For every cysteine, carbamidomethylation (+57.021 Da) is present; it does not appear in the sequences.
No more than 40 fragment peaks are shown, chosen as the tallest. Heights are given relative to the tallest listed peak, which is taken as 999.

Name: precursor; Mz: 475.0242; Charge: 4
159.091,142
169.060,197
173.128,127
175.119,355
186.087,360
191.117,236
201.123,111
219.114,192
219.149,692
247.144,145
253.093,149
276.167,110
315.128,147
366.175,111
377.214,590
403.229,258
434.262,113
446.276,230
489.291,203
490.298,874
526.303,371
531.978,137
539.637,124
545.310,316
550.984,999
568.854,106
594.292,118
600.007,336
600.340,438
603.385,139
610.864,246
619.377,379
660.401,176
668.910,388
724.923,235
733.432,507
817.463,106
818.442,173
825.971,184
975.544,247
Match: VFGQEVTIRPIAGTRPR
Match confidence: secure
Alternatives: none in contention
Chemical formula: C84H141N27O23; Error: -0.9 ppm; Backbone bonds with an ion: 9 of 16; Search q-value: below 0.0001; Protein match: Anthranilate synthase component 1 (trpE, Q5LRI2); Precursor neutral mass: 1896.068 Da
Peak identities:
159.091,142 unknown
169.060,197 unknown
173.128,127 internal VT-CO
175.119,355 y1
186.087,360 internal GQ
191.117,236 unknown
201.123,111 internal VT
219.114,192 unknown
219.149,692 a2
247.144,145 b2
253.093,149 unknown
276.167,110 a3
315.128,147 internal GQE
366.175,111 unknown
377.214,590 unknown
403.229,258 unknown
434.262,113 y8^2+
446.276,230 y12^3+
489.291,203 y13^3+
490.298,874 unknown
526.303,371 unknown
531.978,137 y14^3+
539.637,124 unknown
545.310,316 unknown
550.984,999 y15^3+
568.854,106 y10^2+
594.292,118 unknown
600.007,336 y16^3+
600.340,438 y16^3+ isotope
603.385,139 unknown
610.864,246 y11-NH3^2+
619.377,379 y11^2+
660.401,176 y12-NH3^2+
668.910,388 y12^2+
724.923,235 y13-NH3^2+
733.432,507 y13^2+
817.463,106 y15-NH3^2+
818.442,173 unknown
825.971,184 y15^2+
975.544,247 unknown
Probable second peptide in the scan: FAVKPTSSILTTR, 3+, precursor 474.28. Ions: 219.11 (b2) | 377.21 (y3) | 490.30 (y4) | 603.39 (y5) | 818.44 (b8) | 975.54 (y9)

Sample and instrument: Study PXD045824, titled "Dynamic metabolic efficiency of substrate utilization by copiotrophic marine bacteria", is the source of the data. The study covers Alteromonas macleodii and Ruegeria pomeroyi DSS-3. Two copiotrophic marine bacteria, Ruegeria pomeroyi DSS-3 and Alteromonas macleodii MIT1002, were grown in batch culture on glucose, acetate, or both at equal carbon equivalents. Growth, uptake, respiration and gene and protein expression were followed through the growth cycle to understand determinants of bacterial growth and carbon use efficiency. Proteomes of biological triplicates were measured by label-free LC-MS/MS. Experimental condition: strain: DSS-3; material: cells; medium: acetate. The digest was prepared with trypsin. Acquisition instrument: Orbitrap Fusion.